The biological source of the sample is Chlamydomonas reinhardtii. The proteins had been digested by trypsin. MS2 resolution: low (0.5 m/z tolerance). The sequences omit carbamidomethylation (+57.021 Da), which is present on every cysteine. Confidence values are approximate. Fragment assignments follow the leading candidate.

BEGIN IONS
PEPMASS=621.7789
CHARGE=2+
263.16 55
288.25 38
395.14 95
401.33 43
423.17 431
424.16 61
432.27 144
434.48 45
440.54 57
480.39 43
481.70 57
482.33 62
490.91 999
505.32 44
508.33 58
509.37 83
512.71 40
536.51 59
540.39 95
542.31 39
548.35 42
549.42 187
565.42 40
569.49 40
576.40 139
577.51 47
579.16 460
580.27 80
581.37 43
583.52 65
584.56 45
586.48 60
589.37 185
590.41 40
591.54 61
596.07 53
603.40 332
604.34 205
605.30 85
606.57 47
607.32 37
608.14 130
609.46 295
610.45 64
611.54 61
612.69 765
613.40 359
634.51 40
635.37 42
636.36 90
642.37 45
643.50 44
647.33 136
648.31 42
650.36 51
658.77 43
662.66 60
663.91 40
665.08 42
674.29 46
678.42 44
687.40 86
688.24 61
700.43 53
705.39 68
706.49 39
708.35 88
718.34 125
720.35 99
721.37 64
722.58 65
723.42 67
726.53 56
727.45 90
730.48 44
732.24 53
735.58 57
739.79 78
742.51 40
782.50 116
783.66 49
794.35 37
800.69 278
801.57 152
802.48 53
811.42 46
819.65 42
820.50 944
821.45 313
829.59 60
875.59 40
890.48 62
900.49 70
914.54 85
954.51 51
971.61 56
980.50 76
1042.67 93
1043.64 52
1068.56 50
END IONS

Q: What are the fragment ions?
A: 432.27 (y4), 579.16 (y5), 636.36 (y6), 723.42 (y7), 820.50 (y8), 980.50 (y9), 490.91 (y9²⁺), 263.16 (b2), 423.17 (b3), 811.42 (b7), 1068.56 (b10), 705.39 (y7-H2O), 589.37 (b5-H2O), 395.14 (a3), 612.69 (parent-H2O²⁺), 424.16 (b3 isotope), 580.27 (y5 isotope), 590.41 (b5-H2O isotope), 821.45 (y8 isotope)

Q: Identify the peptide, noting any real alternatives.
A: FDCPSGFSAVR
Est. probability: 0.99

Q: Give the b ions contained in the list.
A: b2, b3, b7 and b10.

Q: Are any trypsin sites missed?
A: None present.